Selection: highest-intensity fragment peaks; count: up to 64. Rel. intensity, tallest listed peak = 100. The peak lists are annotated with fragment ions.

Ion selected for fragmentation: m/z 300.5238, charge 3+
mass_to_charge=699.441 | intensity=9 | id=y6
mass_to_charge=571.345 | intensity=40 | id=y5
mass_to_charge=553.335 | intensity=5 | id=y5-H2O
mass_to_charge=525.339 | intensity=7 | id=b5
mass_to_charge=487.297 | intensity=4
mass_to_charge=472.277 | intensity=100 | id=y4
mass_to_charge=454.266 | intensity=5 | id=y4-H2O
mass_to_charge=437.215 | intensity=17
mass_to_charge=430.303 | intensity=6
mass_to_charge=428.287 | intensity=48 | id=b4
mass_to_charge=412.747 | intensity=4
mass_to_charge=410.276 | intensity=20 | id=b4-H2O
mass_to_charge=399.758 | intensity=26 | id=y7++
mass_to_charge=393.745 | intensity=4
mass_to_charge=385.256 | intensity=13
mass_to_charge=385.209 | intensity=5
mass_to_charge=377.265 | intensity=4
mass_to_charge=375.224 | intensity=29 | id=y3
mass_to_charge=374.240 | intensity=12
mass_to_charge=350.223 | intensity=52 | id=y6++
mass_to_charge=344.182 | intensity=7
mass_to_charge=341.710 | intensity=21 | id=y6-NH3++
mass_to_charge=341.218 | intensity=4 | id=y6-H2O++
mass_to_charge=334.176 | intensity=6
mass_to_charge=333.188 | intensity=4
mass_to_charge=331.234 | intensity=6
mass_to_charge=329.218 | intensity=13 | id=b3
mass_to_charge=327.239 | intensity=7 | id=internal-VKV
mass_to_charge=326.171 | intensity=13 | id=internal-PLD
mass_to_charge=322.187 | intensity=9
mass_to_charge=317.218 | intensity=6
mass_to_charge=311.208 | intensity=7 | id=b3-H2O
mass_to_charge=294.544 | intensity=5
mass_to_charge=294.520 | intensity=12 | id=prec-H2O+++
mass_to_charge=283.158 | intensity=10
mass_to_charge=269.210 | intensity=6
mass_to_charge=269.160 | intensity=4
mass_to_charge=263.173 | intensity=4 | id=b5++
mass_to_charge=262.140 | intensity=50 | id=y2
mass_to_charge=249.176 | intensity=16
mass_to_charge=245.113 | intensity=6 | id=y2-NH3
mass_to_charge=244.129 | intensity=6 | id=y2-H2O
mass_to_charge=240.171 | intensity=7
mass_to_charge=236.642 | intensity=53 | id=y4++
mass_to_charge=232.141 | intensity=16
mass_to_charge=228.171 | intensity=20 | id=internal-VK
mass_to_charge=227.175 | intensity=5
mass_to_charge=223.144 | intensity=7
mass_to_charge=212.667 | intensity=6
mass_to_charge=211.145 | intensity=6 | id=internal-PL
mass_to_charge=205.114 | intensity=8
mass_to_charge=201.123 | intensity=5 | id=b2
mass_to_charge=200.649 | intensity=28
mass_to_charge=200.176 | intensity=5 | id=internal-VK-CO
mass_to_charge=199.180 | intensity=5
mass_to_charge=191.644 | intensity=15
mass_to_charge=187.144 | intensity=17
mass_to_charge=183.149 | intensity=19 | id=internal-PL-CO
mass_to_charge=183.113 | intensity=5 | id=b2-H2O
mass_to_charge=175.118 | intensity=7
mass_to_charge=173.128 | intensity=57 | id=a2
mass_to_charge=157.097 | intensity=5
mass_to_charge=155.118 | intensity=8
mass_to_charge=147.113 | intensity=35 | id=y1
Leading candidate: TVKVPLDK
ID confidence: high, 99%
Mods: none | Monoisotopic mass: 898.5488 Da | Precursor error: +0.9 ppm | Intensity explained: 71% | Bonds covered: 7 of 7 | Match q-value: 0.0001 | Source protein: Uncharacterized protein (TGME49_209500, S8GKG9) | Position in protein: 917-924

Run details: Organism of origin: Toxoplasma gondii ME49. Experimental condition: extract: streptavidin enrichment of biotinylated proteins, in-gel tryptic digest. The peptides result from digestion with trypsin.